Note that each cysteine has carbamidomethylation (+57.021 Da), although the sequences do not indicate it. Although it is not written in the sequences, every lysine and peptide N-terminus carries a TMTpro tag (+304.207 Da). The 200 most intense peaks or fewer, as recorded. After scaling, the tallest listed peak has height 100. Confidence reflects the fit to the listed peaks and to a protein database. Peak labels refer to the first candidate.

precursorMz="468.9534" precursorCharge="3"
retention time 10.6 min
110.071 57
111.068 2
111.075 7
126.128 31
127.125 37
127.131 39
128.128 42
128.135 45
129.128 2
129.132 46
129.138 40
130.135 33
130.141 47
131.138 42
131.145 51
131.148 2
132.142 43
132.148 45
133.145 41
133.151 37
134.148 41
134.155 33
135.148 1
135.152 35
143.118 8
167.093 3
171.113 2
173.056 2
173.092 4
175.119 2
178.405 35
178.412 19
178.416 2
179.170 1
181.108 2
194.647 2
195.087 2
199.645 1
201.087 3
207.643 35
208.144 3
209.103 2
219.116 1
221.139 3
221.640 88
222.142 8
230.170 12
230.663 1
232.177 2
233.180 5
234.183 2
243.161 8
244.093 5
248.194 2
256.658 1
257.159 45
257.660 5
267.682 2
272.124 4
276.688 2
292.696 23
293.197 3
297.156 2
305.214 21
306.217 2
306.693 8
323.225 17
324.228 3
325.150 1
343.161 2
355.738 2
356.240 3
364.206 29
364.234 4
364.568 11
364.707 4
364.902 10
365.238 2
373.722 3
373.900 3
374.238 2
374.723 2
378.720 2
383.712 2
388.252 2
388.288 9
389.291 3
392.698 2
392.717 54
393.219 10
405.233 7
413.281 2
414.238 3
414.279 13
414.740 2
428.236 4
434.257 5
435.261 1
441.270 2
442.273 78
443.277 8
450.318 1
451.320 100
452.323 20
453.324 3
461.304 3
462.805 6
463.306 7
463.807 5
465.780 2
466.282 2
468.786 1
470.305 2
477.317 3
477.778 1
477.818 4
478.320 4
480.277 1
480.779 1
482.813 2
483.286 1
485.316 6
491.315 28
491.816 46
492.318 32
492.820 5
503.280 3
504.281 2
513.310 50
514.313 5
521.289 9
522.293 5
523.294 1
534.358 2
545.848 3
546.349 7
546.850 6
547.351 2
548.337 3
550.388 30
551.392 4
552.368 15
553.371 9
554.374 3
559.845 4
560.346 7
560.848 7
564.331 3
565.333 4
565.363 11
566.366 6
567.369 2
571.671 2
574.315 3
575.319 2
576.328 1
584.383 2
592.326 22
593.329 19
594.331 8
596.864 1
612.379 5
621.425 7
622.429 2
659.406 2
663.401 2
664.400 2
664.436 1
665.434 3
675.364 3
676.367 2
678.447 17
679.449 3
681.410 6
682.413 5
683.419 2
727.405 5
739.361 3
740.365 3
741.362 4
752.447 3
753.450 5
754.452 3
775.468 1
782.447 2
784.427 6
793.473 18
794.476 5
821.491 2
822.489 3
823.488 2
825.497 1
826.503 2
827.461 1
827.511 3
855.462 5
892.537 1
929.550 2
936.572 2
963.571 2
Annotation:
110.071  H immonium
111.075  H immonium+i
126.128  reporter ion
127.125  reporter ion
127.131  reporter ion
128.128  reporter ion
128.135  reporter ion
129.128  reporter ion
129.132  reporter ion
129.138  reporter ion
130.135  reporter ion
130.141  reporter ion
131.138  reporter ion
131.145  reporter ion
131.148  reporter ion
132.142  reporter ion
132.148  reporter ion
133.145  reporter ion
133.151  reporter ion
134.148  reporter ion
134.155  reporter ion
135.148  reporter ion
135.152  reporter ion
143.118  int AV-CO
171.113  int AV
173.056  int DG
221.640  b1(2+)
222.142  b1(2+)+i
244.093  int DGA
257.159  b2(2+)
257.660  b2(2+)+i
272.124  int VDG
305.214  intact tag
306.217  intact tag+i
306.693  b3(2+)
343.161  int AVDG
364.206  b4(2+)
364.707  b4(2+)+i
383.712  b5-H2O(2+)
392.717  b5(2+)
393.219  b5(2+)+i
414.279  a1
428.236  b6(2+)
442.273  b1
443.277  b1+i
451.320  y1
452.323  y1+i
453.324  y1+2i
485.316  a2
513.310  b2
514.313  b2+i
550.388  y2
551.392  y2+i
584.383  a3
612.379  b3
621.425  y3
622.429  y3+i
678.447  y4
679.449  y4+i
727.405  b4
775.468  y5-H2O
784.427  b5
793.473  y5
794.476  y5+i
855.462  b6
892.537  y6
963.571  y7
Putative peptide: HAVDGAVK, 99%
PTMs: only the fixed ones
Elemental formula: C50[13C]14H107N13[15N]4O17
Calculated mass: 1403.8382 Da
Precursor error: +0.1 ppm
Bond coverage: 7 of 7
Order taken from the database: none

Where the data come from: The sample comes from Homo sapiens. Conditions of this sample: strain: HCT116; material: cell lysate; extract: soluble fraction after 48-58 °C heat gradient; multiplexed treatments: water control, O-acetyl-ADP-ribose, ADP-ribose, nicotinamide, NAD, AMP (1 mM each). The protein sample was treated with trypsin for digestion. Fragmentation was carried out by HCD, with Orbitrap Fusion Lumos as the instrument.